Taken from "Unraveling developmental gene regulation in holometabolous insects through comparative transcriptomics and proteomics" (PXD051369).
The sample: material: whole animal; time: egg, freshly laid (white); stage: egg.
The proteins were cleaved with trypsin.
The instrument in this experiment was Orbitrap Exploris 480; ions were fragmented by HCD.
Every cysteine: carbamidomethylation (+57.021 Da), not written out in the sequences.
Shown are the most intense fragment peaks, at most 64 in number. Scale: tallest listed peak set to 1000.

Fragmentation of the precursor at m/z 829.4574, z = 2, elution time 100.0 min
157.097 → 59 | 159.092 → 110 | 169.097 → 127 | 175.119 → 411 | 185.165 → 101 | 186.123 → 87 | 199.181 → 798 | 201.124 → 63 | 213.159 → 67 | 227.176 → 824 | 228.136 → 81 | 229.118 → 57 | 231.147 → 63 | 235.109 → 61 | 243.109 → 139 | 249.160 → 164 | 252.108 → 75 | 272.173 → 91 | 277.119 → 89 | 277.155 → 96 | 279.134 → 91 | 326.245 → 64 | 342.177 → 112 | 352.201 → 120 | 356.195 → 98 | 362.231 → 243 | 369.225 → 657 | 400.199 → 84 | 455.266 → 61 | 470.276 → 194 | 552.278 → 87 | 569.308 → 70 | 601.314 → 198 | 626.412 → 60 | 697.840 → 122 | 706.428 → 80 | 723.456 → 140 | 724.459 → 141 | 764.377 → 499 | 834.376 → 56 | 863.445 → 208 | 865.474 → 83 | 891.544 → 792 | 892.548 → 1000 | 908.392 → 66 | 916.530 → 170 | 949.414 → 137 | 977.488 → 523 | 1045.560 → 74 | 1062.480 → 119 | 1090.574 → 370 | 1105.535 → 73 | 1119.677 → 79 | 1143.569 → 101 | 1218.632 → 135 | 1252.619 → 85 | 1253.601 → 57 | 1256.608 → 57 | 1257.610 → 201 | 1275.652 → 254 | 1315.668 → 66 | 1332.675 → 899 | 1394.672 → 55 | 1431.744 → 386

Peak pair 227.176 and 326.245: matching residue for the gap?
Observed difference: 99.069. Matching residue: valine (V). Residue mass: 99.068.

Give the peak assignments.
y1 at 175.12 | y2 at 272.17 | y3 at 369.23 | y4 at 470.28 | y5 at 601.31 | y6 at 764.38 | y7 at 863.45 | y8 at 977.49 | y9 at 1090.57 | y10 at 1218.63 | y11 at 1275.65 | y12 at 1332.68 | y13 at 1431.74 | b2 at 227.18 | b3 at 326.25 | y3-NH3 at 352.20 | a2 at 199.18 | VG internal at 157.10 | LV-CO internal at 185.17 | LV internal at 213.16 | LN internal at 228.14 | GGQ internal at 243.11 | VGGQ internal at 342.18 | QLN internal at 356.20

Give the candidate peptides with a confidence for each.
1) LLVGGQLNVYMTPPR | 99%

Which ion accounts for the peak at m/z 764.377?
The peak at m/z 764.377 is y6: the last 6 residues (YMTPPR), charge 1+.